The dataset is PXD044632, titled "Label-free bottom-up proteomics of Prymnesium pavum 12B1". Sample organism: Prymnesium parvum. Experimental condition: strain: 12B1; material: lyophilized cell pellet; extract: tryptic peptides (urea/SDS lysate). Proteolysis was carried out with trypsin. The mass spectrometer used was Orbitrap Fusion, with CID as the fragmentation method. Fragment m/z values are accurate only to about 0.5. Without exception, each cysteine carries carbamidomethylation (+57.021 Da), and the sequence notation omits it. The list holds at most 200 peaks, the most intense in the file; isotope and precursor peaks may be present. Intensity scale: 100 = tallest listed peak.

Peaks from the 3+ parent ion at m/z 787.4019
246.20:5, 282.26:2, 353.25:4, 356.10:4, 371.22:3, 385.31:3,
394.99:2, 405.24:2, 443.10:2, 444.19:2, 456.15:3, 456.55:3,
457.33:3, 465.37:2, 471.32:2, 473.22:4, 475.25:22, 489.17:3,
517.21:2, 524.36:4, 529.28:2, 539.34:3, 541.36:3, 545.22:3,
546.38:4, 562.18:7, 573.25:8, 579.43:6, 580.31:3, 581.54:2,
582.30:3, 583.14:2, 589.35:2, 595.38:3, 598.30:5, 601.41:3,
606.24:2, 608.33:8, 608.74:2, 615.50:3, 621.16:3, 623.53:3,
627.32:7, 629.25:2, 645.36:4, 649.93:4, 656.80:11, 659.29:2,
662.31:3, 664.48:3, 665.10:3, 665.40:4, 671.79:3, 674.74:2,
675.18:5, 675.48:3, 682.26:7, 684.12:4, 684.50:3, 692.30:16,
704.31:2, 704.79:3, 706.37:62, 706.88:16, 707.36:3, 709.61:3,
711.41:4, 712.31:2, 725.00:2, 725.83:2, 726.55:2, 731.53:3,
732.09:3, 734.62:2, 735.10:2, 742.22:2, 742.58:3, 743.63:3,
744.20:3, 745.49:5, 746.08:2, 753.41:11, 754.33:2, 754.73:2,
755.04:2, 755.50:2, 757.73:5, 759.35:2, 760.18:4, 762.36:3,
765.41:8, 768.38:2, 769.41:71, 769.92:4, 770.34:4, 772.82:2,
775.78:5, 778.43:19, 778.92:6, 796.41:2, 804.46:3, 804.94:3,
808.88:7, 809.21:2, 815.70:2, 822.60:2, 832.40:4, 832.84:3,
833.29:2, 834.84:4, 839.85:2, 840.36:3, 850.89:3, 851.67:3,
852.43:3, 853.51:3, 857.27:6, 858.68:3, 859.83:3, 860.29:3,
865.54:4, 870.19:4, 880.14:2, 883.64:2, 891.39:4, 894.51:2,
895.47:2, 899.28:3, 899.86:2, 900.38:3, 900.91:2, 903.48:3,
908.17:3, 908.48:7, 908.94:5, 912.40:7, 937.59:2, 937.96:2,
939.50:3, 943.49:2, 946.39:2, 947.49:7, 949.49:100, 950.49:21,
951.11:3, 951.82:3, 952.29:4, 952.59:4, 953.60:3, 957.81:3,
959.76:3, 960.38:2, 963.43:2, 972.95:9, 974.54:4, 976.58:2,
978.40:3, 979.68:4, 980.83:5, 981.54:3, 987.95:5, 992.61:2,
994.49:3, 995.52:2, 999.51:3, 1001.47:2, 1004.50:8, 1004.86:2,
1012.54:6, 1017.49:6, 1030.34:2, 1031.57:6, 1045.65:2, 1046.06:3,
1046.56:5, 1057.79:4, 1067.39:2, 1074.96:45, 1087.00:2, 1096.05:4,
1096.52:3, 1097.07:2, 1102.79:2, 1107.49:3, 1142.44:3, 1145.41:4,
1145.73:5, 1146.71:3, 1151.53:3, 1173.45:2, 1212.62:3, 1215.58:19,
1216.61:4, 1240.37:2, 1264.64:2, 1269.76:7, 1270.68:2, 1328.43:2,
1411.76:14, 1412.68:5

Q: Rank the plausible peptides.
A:
* IGDLYLFHAGQPVPVASAYDAR (high)

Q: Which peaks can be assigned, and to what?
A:
y2: 246.20
y9^2: 475.25
y4: 524.36
y5: 595.38
b12^2 or y13-H2O^2: 656.80
b6: 675.48
y14-H2O^2 or y19^3: 692.30
b13^2: 706.37
y7: 753.41
y7 M+1: 754.33
y15^2: 769.41
y9: 949.49
y9 M+1: 950.49
y18-NH3^2 or y18-H2O^2: 972.95
b11: 1215.58
b11 M+1: 1216.61
b13: 1411.76
b13 M+1: 1412.68